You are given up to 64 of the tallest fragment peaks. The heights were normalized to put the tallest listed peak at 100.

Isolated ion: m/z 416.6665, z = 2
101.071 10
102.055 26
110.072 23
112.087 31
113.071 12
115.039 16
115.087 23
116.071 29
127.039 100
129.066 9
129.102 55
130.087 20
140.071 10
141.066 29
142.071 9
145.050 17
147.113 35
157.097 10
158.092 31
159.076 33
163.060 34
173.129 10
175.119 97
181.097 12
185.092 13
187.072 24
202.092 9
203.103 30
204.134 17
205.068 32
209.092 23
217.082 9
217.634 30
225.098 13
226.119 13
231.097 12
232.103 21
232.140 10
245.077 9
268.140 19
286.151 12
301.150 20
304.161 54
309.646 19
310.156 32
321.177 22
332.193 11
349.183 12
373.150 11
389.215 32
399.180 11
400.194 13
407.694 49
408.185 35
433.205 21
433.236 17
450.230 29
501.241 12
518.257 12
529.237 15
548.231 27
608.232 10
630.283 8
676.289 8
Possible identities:
1. SHDEC(cam)GK	0.90
PTMs: carbamidomethylation on C5
Monoisotopic mass: 831.3181 Da
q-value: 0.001
Neutral mass: 831.318 Da
Order not fixed by the main ion series: D3-C5
Marked peaks: {"immonium E": 102.055, "immonium H": 110.072, "y1-H2O": 129.102, "y1-NH3": 130.087, "y1": 147.113, "y2": 204.134, "b2": 225.098, "y6^2": 373.150, "y5": 608.232}

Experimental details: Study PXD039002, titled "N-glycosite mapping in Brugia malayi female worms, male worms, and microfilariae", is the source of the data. Material from Brugia malayi was analysed. The sample: material: whole worms; time: adult male; treatment: PNGase F deglycosylation in 18O water; extract: total tryptic peptides (no enrichment). Proteolysis: trypsin. The mass spectrometer used for acquisition was Q Exactive.